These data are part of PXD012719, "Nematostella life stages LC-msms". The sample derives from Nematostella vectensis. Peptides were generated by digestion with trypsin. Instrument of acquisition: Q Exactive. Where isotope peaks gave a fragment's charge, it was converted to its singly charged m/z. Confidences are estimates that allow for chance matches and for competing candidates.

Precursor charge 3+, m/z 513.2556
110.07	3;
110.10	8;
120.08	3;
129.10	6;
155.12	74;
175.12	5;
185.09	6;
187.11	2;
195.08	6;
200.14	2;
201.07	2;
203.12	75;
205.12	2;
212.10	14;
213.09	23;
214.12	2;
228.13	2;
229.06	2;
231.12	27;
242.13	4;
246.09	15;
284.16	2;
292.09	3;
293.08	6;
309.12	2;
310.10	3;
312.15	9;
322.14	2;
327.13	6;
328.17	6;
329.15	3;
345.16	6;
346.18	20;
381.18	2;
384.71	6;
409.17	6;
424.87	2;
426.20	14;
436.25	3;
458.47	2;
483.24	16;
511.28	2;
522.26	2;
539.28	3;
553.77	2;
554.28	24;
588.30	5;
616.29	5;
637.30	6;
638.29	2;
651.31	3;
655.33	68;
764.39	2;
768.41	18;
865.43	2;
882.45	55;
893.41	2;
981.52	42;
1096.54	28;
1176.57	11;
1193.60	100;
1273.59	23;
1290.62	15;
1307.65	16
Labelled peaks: 175.12 y1 +R, 346.18 y3 +GN, 483.24 y4 +H, 242.13 y4 2+, 554.28 y5 +A, 655.33 y6 +T, 328.17 y6 2+, 768.41 y7 +I, 384.71 y7 2+, 882.45 y8 +N, 981.52 y9 +V, 1096.54 y10 +D, 1193.60 y11 +P, 1307.65 y12 +N, 231.12 b2 +VM, 345.16 b3 +N, 1176.57 y11-NH3, 588.30 y11-H2O 2+, 1290.62 y12-NH3, 638.29 b6-H2O, 865.43 b8-H2O, 616.29 b12-H2O 2+, 203.12 a2, 185.09 internal PD-CO, 200.14 internal NI-CO, 212.10 internal NP, 213.09 internal PD, 214.12 internal VN, 228.13 internal NI, 246.09 internal MN, 312.15 internal PDV, 327.13 internal NPD, 329.15 internal DVN, 426.20 internal NPDV, 539.28 internal PDVNI, 110.07 imm. H
Likeliest peptide: VMNPDVNITAHGNR
Confidence: almost certain, 99%
Competing matches: none found
Modified residues: none | Chemical formula: C63H104N22O21S | Share of listed intensity explained: 79% | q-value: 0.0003 | Protein: E1 ubiquitin-activating enzyme (NEMVEDRAFT_v1g129964, A7SSG6) | Location: 488-501 | Organism: Nematostella vectensis | Observed mass: 1536.745 Da